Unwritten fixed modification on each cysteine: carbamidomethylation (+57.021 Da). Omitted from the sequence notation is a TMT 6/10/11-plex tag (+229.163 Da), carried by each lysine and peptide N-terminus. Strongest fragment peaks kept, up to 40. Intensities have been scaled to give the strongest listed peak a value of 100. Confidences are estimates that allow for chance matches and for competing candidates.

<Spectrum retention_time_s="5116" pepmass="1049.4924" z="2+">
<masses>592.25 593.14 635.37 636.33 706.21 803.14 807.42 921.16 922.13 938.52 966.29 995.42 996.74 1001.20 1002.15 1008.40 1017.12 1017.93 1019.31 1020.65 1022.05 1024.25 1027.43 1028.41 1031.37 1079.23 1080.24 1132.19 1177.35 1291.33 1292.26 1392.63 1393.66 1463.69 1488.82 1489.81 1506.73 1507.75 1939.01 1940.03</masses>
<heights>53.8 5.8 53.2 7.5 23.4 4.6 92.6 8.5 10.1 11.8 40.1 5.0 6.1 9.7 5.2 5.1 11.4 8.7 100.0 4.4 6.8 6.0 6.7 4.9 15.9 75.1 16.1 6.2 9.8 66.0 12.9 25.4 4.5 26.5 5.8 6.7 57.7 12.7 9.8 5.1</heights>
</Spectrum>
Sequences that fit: {"SCDNPYIPN(deam)GDYSPLR": 0.99}
Backbone bonds with an ion: 8 of 15; Neutral mass: 2096.970 Da; Residues whose order the peaks leave open: S1-D3, G10-D11, Y12-R16
Peak identities:
592.25 → b3+
593.14 → b3+ M+1
635.37 → y5+
636.33 → y5+ M+1
706.21 → b4+
803.14 → b5+
807.42 → y7+
922.13 → y8+
938.52 → a6+
966.29 → b6+
1019.31 → y9+
1079.23 → b7+
1080.24 → b7+ M+1
1291.33 → b9+
1292.26 → b9+ M+1
1392.63 → y12+
1393.66 → y12+ M+1
1463.69 → b11+
1488.82 → y13-H2O+
1489.81 → y13-NH3+
1506.73 → y13+
1507.75 → y13+ M+1

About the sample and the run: Sample organism: Homo sapiens. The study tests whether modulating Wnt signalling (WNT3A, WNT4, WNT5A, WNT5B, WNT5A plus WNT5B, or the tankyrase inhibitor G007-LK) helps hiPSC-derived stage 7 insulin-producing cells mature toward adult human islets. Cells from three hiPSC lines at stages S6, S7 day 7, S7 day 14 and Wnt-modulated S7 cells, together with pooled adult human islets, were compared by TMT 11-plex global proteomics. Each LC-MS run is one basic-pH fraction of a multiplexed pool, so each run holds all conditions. Sample details: run type: fraction series; material: hiPSC-derived pancreatic endocrine cells and adult pancreatic islets (mixed in TMT pool); extract: basic pH reversed-phase peptide fraction. The protein sample was treated with trypsin for digestion. The spectra come from Orbitrap Fusion, and fragmentation was by CID. The fragment scans are low resolution (about ±0.5 m/z).